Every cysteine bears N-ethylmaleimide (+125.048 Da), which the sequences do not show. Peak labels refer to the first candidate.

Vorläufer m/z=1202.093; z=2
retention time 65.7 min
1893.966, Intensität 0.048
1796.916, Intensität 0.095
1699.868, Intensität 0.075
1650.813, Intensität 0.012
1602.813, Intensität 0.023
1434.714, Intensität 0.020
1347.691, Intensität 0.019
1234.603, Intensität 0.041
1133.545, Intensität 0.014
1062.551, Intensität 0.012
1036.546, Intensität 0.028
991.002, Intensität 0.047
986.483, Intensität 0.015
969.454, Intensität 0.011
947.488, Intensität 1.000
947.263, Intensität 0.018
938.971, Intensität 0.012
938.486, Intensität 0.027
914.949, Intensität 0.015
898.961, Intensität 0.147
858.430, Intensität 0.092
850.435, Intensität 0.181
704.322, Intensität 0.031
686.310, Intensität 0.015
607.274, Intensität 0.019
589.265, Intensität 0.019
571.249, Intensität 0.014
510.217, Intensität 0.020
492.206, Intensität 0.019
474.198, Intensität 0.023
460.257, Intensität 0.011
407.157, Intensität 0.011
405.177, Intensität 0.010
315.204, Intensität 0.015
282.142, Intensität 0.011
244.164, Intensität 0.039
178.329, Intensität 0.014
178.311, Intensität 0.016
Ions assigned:
y_2 +PK	244.164
y_3 +A	315.204
y_9	858.430
y_10 +Q	986.483
y_11 +F	1133.545
y_12 +T	1234.603
y_13 +L	1347.691
y_14 +S	1434.714
y_16 +PA	1602.813
y_17 +P	1699.868
y_17^2	850.435
y_18 +P	1796.916
y_18^2	898.961
y_19 +P	1893.966
y_19^2	947.488
y_20^2 +S	991.002
b_5	510.217
b_6 +P	607.274
b_7 +P	704.322
b_10 +PPA	969.454
y_19-18^2	938.486
y_19-17^2	938.971
b_4-18	405.177
b_5-18	492.206
b_6-18	589.265
b_7-18	686.310
internal SPP	282.142
internal PPPPA	460.257
Best candidate: SSTFSPPPPASLTFQPSASSNAPK (prob. 0.99)
Calculated monoisotopic mass: 2402.1754 Da | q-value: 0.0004 | Taxon: Rhodotorula toruloides | Order not fixed by the main ion series: S1-F4, P9-A10, P16-N21, P23-K24

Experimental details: The study covers Yarrowia lipolytica and Rhodotorula toruloides. Sample conditions: strain: IFO0880; material: cells; method: label-free data-dependent acquisition, Orbitrap Fusion Lumos. The enzyme used for digestion was trypsin. Precursor fragmentation: HCD.